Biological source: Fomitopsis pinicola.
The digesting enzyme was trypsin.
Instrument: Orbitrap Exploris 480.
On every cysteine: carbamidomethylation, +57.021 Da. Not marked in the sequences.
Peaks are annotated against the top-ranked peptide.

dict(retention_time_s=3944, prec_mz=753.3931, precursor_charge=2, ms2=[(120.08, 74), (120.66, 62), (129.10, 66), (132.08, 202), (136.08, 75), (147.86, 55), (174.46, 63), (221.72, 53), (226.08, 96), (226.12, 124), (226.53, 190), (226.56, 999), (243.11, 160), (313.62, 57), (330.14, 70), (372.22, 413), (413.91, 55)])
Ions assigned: y3 +PQK = 372.22, b2 +NQ = 243.11, b3 +S = 330.14, y1-H2O = 129.10, b2-NH3 = 226.08, Imm-F = 120.08
Candidate: NQSCILAFTVPQK
ID confidence: highly likely
Other possibilities: n/a
PTMs: only the fixed ones | Calculated mass: 1504.7708 Da | Error: +0.6 ppm | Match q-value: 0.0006 | Observed mass: 1504.772 Da | Residues the ladder does not order: N1-Q2, C4-V10, P11-K13